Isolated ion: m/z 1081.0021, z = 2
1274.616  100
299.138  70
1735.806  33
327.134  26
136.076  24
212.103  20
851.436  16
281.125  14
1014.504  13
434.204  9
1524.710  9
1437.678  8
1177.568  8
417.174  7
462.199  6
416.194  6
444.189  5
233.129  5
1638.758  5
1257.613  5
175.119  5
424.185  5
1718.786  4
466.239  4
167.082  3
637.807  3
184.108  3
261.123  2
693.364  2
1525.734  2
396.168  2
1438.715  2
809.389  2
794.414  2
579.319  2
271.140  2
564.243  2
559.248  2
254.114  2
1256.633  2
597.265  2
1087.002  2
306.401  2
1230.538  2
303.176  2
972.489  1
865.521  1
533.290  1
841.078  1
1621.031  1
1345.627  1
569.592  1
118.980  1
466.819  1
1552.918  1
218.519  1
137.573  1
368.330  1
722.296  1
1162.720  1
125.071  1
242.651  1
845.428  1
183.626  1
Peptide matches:
#1 YYVPNSYPYYGTNLYQR, probability 99%
Modifications: none | Molecular formula: C103H137N23O29 | Calculated mass: 2159.9953 Da | Intensity explained: 80% | Cleavages seen: 15 of 16 | Protein: Kappa-casein (CSN3, P07498) | Measured neutral mass: 2159.990 Da
Fragment assignments:
136.08 → immonium Y
175.12 → y1
184.11 → int. PN-CO
212.10 → int. PN
233.13 → int. YP-CO
261.12 → int. YP
299.14 → a2
303.18 → y2
327.13 → b2
424.19 → int. YPY
462.20 → int. PNSY
466.24 → y3
559.25 → int. PNSYP
579.32 → y4
637.81 → y10++
693.36 → y5
794.41 → y6
851.44 → y7
1014.50 → y8
1177.57 → y9
1274.62 → y10
1437.68 → y11
1524.71 → y12
1638.76 → y13
1718.79 → y14-NH3
1735.81 → y14

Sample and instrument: Material from Homo sapiens was analysed. Fragmented by HCD.